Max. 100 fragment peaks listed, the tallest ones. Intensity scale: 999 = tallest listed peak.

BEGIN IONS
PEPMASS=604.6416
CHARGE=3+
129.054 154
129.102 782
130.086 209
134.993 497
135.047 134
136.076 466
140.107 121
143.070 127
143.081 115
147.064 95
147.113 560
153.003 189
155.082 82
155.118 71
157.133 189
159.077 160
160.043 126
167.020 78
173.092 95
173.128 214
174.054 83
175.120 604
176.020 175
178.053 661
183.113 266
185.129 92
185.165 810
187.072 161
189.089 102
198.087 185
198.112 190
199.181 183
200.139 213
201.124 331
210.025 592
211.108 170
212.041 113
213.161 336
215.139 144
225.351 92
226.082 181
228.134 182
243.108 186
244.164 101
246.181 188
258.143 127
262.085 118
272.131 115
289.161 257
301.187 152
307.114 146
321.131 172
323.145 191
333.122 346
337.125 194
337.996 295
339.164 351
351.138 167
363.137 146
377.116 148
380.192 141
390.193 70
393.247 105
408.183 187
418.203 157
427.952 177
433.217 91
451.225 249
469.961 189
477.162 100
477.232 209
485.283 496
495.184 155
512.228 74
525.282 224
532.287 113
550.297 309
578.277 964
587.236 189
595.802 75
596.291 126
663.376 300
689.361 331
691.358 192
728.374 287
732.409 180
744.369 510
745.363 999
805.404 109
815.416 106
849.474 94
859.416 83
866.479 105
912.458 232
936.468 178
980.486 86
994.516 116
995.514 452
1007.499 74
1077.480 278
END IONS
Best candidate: EIHAVLSADANITSNEK
Probability: 99%
Theoretical neutral mass: 1810.9061 Da
Mass error: -1.7 ppm
Matched intensity: 22%
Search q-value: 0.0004
Source protein: Histidine--tRNA ligase, mitochondrial (HTS1, P07263)
Taxon: Saccharomyces cerevisiae
Neutral mass: 1810.903 Da
Labelled peaks: 578.277 [y5+]; 129.102 [y1-H2O+]; 147.113 [y1+]; 550.297 [b5+]; 663.376 [b6+]; 451.225 [b4+]; 477.232 [y4+]; 130.086 [y1-NH3+]; 691.358 [y6+]; 732.409 [b7-H2O+]; 936.468 [b9+]; 215.139 [a2+]; 380.192 [b3+]; 258.143 [y2-H2O+]; 532.287 [b5-H2O+]; 805.404 [y7+]; 433.217 [b4-H2O+]; 859.416 [y8-NH3+]; 1007.499 [b10+]; 390.193 [y3+]

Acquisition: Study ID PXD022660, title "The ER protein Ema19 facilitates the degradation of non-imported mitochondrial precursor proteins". Organisms in this study: Chlamydomonas reinhardtii and Saccharomyces cerevisiae. Sample details: material: cell lysate; medium: full medium with 2% glucose; extract: GFP-Trap co-immunoprecipitation, on-bead tryptic digest. The protease here was trypsin. The instrument used was Q Exactive HF. The software merged each recognised isotope cluster into one peak at charge 1.